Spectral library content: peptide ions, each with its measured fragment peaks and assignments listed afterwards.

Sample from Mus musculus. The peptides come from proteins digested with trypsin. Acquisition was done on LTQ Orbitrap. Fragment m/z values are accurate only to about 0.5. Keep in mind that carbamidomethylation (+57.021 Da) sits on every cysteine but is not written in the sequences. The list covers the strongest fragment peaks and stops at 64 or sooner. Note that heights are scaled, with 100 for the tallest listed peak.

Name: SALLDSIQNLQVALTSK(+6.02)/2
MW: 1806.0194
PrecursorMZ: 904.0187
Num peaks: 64
341.40 8 y3
444.29 7
453.27 6
454.33 8 y4
455.10 9
472.17 8 a5
475.24 6
496.57 9
526.00 7
539.42 7
547.47 7
586.51 7
587.30 10 b6
588.27 7
590.46 12
591.68 8
600.33 8
604.32 8
605.34 13
621.37 7
622.40 44
623.39 56
635.95 7
648.69 8
656.44 8
657.26 10
664.31 7
703.49 6
728.59 6
729.59 7
733.92 10
752.39 41 y7
768.17 6
769.42 26
770.36 100
784.42 10
796.69 6
812.92 14
821.29 11
850.07 7
857.95 6
860.66 12 y16++
865.45 6 y8
866.87 10
873.24 7
874.55 11
882.14 11
885.25 39
886.47 39
891.75 12
983.91 10
1090.57 7 y10-NH3
1107.82 14 y10
1153.59 6
1282.56 22 b12
1307.32 7
1353.43 10
1365.84 18
1422.91 9 y13
1431.93 7
1448.81 7 b14-H2O
1466.78 15 b14
1567.83 9 b15
1614.94 7
Confidence: confident, 99%

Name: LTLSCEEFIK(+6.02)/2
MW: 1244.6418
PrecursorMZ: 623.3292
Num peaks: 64
215.15 6 b2
310.12 3 b3-H2O
316.36 5
395.36 7
397.13 5 b4-H2O
399.16 5
413.22 6 y3
415.21 7 b4
464.55 4
493.51 4
507.50 12 y8-H2O++
516.26 46 y8++
516.98 3
542.09 3
544.85 4
555.33 5
557.95 5
562.84 4
564.89 6
566.87 10 y9++
577.59 6
579.51 5
601.34 14
601.95 4
605.41 8
606.05 4
610.89 4
611.72 4
614.38 100 prec-H2O++
615.22 29
649.59 3
660.43 3
669.99 6
671.29 10 y5
688.08 3
690.41 3
727.61 5
750.19 7
750.81 5
798.45 3
803.45 5
823.35 4
824.98 5
831.42 42 y6
832.73 8
837.53 3
868.02 7
879.64 5
893.26 3
894.65 6
917.98 26
918.65 74 y7
919.67 7 y7 isotope
962.44 9 b8-H2O
971.67 3
1019.06 5
1031.53 98 y8
1032.40 13 y8 isotope
1075.28 12
1076.02 5
1093.42 20 b9
1132.80 12 y9
1142.53 7
1143.87 7
Confidence: confident, 99%

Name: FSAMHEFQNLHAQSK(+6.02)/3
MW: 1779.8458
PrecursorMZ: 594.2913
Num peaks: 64
288.24 6
439.16 6
449.01 4
476.71 7
485.89 7
492.60 4
493.45 4
516.28 16 y13+++
521.26 4
522.04 33
526.90 4
538.29 5
539.21 6
540.07 10 y9++
544.33 5
545.32 13 y14+++
546.10 5
546.86 4
548.62 17
550.29 8
551.31 5
553.44 4
557.97 100
558.88 5
563.86 10
566.43 5
567.45 6
570.16 22
571.36 11
572.46 9
573.47 5
574.43 5
575.37 13
576.20 37 y5
577.17 7 y5 isotope
578.49 7
579.54 17
580.58 6
581.85 25
582.59 20
584.18 25
584.98 35
585.99 4
663.03 4
664.14 5
672.65 31 y11++
686.08 5
687.11 5
707.27 5
738.31 14 y12++
765.26 6
771.16 5
771.89 4
774.02 19 y13++
790.82 5
803.46 4 y7
814.75 4
815.51 5
816.78 7
817.55 10 y14++
822.42 4
824.10 7
838.35 5
839.33 4
Confidence: confident, 99%

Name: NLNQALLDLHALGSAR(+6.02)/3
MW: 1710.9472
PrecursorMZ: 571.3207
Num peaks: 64
200.21 5 a2
228.12 6 b2
325.25 2
341.99 2
359.26 4 y7++
396.35 4 y4
413.44 1
415.79 10 y8++
451.71 1
453.39 1
455.73 1
458.10 1
470.34 2
473.24 11 y9++
484.46 4
495.53 3
499.41 1
509.68 2
517.34 1
523.08 1
524.16 2
527.47 4
528.43 2
529.84 11 y10++
533.42 3
534.87 2
540.27 2
541.40 2 b5
544.71 2
549.31 5
550.06 3
552.38 2
553.24 8
554.28 8
556.45 1
559.90 17
560.58 3
561.84 14
562.76 2
580.30 5 y6
586.31 8 y11++
619.58 2
620.30 1
622.00 21 y12++
654.49 2
658.84 2
677.22 5
683.78 2
686.06 16 y13++
716.88 1
717.96 1
725.67 2
734.31 6
735.12 3
740.84 2
741.69 10
743.09 100 y14++
744.48 3
749.35 2
767.35 1
795.91 4
803.66 2
804.62 35
882.19 2
Confidence: confident, 99%

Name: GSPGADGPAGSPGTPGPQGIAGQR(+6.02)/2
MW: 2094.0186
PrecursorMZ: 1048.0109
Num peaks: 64
341.17 3
366.30 3 y3
437.28 4 y4
467.35 2
607.30 6 y6
621.46 4
674.14 2
692.37 5 b9-H2O
710.42 2 b9
749.41 3 b10-H2O
767.35 1 b10
777.69 2
788.00 2
797.17 23 y18-H2O++
800.34 3
806.12 69 y18++
818.32 9
819.44 2
832.53 4 y8
836.45 17 b11-H2O
837.48 3 b11-H2O isotope
854.37 12 b11
855.46 3 b11 isotope
889.43 4 y9
899.23 2
947.38 2
958.62 2
967.04 16 y22-H2O++
967.68 6
969.77 2
976.19 100 y22++
986.56 69 y10
987.66 14 y10 isotope
1008.46 2 b13
1029.89 15
1030.64 15
1039.03 6 prec-H2O++
1055.44 2
1073.52 8
1074.52 2
1087.66 5 y11
1091.46 14 b14-H2O
1092.58 3 b14-H2O isotope
1109.53 9 b14
1110.55 3 b14 isotope
1144.58 4 y12
1223.72 3 y13-H2O
1224.67 2
1241.73 71 y13
1242.80 16 y13 isotope
1328.70 8 y14
1329.78 2 y14 isotope
1367.65 2
1385.83 13 y15
1386.93 3 y15 isotope
1553.84 3 y17
1610.85 12 y18
1611.80 4 y18 isotope
1640.76 2 b20-H2O
1658.65 3 b20
1711.70 3 b21-H2O
1729.71 2 b21
1897.80 2
1914.88 2 b23
Confidence: confident, 99%